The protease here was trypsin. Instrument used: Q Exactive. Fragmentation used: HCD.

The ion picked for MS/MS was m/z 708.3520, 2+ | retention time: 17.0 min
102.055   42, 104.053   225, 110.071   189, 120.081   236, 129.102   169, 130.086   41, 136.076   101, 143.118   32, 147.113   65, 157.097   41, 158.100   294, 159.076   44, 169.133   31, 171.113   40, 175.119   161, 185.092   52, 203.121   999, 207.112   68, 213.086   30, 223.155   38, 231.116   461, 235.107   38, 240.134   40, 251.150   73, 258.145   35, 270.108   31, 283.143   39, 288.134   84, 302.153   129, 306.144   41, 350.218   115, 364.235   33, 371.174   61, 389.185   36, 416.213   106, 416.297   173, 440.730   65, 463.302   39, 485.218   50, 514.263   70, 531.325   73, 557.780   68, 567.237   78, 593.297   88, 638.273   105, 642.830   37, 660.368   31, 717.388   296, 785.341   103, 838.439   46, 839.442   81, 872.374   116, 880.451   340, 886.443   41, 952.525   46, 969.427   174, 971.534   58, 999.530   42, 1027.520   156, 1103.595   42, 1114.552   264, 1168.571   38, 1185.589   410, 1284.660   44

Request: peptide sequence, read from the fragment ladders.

At charge 2+, a precursor m/z of 708.3520 gives a neutral mass of 1414.689 Da.

y fragments, read from the C-terminus, starting with one water and one proton (19.018):
y1 175.119: +156.101 = R
y3 416.297: +241.178 = maybe K + L/I; order not shown
y4 531.325: +115.028 = D
y5 660.368: +129.043 = E
y6 717.388: +57.020 = G
y7 880.451: +163.063 = Y
y8 1027.520: +147.069 = F
y9 1114.552: +87.032 = S
y10 1185.589: +71.037 = A
y11 1284.660: +99.071 = V
Final y -> MH+: 131.04 = M

The b ions, taken from the N-terminus, build up from a proton (1.007):
b2 231.116: +230.109 = maybe E + T, or M + V; order not shown
b3 302.153: +71.037 = A
b4 389.185: +87.032 = S

These singly charged ions give only part of the sequence: MVASFYGED{241.178}R.

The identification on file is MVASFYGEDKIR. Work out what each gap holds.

- KI: calculated 241.179, observed 241.178
Calculated mass 1414.691 Da; observed 1414.689 Da.

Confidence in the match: 99%
Interpreted peaks:
mz,ion
102.055,immonium E
104.053,immonium M
120.081,immonium F
136.076,immonium Y
143.118,VA-CO internal
159.076,AS internal
171.113,VA internal
175.119,y1
203.121,a2
207.112,SF-CO internal
231.116,b2
235.107,SF internal
240.134,VAS-H2O internal
258.145,VAS internal
288.134,ASF-H2O internal
302.153,b3
306.144,ASF internal
371.174,b4-H2O
389.185,b4
416.297,y3
440.730,y7++
514.263,y8++
531.325,y4
557.780,y9++
593.297,y10++
642.830,y11++
660.368,y5
717.388,y6
880.451,y7
1027.520,y8
1114.552,y9
1168.571,y10-NH3
1185.589,y10
1284.660,y11